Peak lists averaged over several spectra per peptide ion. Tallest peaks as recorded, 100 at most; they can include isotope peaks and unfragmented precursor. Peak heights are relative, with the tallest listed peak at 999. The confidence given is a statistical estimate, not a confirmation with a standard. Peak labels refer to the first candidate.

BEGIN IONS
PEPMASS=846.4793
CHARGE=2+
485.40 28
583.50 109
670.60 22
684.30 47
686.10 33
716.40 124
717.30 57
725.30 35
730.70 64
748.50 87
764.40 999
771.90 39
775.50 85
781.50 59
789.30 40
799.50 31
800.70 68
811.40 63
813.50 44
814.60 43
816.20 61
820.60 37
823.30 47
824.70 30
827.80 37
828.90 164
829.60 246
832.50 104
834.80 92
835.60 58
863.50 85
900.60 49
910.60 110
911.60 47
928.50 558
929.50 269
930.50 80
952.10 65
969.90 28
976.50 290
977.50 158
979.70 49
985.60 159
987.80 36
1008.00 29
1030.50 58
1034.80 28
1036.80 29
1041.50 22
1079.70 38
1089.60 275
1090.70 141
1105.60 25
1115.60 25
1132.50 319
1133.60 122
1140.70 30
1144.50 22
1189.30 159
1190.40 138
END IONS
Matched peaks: 716.40 b6+, 717.30 b6+ iso1, 764.40 y7+, 811.40 b7-H2O+, 829.60 b7+, 863.50 y8+, 910.60 b8-H2O+, 928.50 b8+, 929.50 b8+ iso1, 976.50 y9+, 977.50 y9+ iso1, 985.60 b9+, 1089.60 y10+, 1090.70 y10+ iso1, 1115.60 b10-NH3+, 1132.50 b10+, 1133.60 b10+ iso1
Ranked matches:
- MTLKELLVGFGTQVR: 0.99
Mods: none | Formula: C76H130N20O21S | Matched intensity: 63% | Protein match: NADH-quinone oxidoreductase subunit I (nuoI, P0AFD6) | Position in protein: 1-15

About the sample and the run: The sample material stems from Escherichia coli. Which fragmentation method? CID. Fragment masses are of low resolution, good to about 0.5 m/z.